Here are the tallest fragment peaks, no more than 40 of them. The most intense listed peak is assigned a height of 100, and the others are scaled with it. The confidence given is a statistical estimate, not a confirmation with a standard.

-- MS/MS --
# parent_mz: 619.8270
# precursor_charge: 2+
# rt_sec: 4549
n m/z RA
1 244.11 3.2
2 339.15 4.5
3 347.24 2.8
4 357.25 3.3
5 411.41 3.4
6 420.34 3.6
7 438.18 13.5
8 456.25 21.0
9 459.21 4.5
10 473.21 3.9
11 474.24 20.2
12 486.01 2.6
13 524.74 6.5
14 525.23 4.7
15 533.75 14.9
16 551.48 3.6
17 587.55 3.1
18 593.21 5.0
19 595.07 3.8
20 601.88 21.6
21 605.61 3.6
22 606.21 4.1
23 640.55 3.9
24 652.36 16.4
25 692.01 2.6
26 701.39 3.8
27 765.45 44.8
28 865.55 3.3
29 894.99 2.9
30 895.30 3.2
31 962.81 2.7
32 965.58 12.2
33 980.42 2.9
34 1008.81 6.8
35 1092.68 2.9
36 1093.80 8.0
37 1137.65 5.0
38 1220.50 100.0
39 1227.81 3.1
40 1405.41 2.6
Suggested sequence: TATTVINEVYK
Conf.: firm
Could also be: none
Molecular formula: C55H91N13O19 | Mass error: -12.9 ppm | Bonds covered: 7 of 10 | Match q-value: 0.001 | Taxon: Desulfonema magnum | Precursor neutral mass: 1237.639 Da | Order taken from the database: T4-V5, E8-Y10
Marked peaks: 347.24 -> a(4), 357.25 -> b(4)-H2O, 456.25 -> b(5)-H2O, 474.24 -> b(5), 533.75 -> y(9) 2+, 587.55 -> b(6), 652.36 -> y(5), 701.39 -> b(7), 765.45 -> y(6), 965.58 -> y(8), 1092.68 -> b(10), 1137.65 -> y(10)

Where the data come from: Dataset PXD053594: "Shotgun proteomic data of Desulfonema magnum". Sample species: Desulfonema magnum str. Montpellier. The study asks how the sulfate-reducing Desulfobacteraceae family achieves its broad substrate range, using proteogenomics of six representative species grown on many substrates. This dataset holds shotgun proteomes of Desulfonema magnum cells grown with different single organic substrates (aliphatic acids and aromatic compounds), one run per substrate here. Experimental condition: material: cells; medium: malate; extract: whole-cell lysate, in-solution tryptic digest (shotgun). Enzyme used for proteolysis: trypsin. Mass spectrometer used: Bruker Daltonics amaZon series. Fragment masses are of low resolution, good to about 0.5 m/z.